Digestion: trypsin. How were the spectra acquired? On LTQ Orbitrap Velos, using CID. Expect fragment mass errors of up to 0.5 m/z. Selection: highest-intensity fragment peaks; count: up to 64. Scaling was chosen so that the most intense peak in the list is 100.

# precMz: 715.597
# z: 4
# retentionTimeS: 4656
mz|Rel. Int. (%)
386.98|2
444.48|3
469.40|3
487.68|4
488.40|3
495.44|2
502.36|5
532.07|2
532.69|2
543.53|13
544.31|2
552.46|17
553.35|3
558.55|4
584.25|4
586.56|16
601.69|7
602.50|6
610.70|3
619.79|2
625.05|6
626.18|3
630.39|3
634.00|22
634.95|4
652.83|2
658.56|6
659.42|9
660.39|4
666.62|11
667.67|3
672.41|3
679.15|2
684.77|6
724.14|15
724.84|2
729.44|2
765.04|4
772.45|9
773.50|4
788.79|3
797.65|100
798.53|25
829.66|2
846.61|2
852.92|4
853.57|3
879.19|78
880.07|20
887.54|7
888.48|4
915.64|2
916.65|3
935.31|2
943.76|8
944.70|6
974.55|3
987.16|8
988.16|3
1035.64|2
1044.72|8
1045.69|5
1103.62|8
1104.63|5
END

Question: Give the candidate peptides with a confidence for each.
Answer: FRPEEIDSEYFDESSLSVVKPEEK
Match confidence: 99%

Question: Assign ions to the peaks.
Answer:
  502.36 y4
  543.53 b9-H2O(2+)
  552.46 b9(2+)
  586.56 y15(3+)
  630.39 y5
  634.00 b10(2+)
  659.42 b5
  660.39 b5 isotope
  666.62 y12(2+)
  724.14 y13(2+)
  729.44 y6
  765.04 b12(2+)
  772.45 b6
  773.50 b6 isotope
  797.65 y14(2+)
  879.19 y15(2+)
  887.54 b7
  888.48 b7 isotope
  915.64 y8
  974.55 b8
  987.16 y17(2+)
  1044.72 y18(2+)
  1103.62 b9
  1104.63 b9 isotope

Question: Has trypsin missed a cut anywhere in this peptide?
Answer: Missed cleavages: none.

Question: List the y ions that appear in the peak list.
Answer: y4, y5, y6, y8, y12, y13, y14, y15, y17 and y18.